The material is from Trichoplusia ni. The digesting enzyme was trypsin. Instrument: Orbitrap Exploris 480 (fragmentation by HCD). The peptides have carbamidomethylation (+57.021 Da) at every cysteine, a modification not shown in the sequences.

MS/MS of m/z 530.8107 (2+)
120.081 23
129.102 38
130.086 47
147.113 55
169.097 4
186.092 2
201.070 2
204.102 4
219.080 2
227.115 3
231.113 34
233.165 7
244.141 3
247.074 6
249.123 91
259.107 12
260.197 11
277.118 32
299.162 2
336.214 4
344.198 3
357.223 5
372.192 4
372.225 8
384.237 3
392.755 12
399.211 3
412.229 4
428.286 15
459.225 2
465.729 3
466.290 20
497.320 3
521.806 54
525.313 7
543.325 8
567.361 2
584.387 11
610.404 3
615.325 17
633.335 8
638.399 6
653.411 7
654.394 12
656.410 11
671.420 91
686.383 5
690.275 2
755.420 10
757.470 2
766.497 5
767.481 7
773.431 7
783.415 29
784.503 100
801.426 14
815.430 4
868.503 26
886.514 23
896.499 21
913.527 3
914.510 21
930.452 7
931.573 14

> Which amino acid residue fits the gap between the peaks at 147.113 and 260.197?
Difference 113.084, in line with leucine or isoleucine (L/I) (residue mass 113.084).

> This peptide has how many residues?
Number of residues: 9.

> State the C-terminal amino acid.
Lysine, i.e. K.

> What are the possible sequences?
1. EFISRPALK	confident, 99%

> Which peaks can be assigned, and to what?
784.503 y7, 671.420 y6, 249.123 a2, 147.113 y1, 521.806 precursor-H2O²⁺, 130.086 y1-NH3, 129.102 y1-H2O, 277.118 b2, 783.415 b7-H2O, 886.514 a8, 120.081 imm. F, 914.510 b8, 896.499 b8-H2O, 466.290 y8²⁺, 615.325 b5-H2O, 428.286 y4, 801.426 b7, 931.573 y8, 654.394 y6-NH3, 392.755 y7²⁺, 259.107 b2-H2O, 260.197 y2, 584.387 y5, 633.335 b5, 773.431 a7, 767.481 y7-NH3, 653.411 y6-H2O, 766.497 y7-H2O, 357.223 int ISR, 372.192 b3-H2O, 336.214 y6²⁺, 169.097 int PA, 412.229 int SRPA, 244.141 int SR, 459.225 b4-H2O, 567.361 y5-NH3

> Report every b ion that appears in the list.
b2, b5, b7 and b8.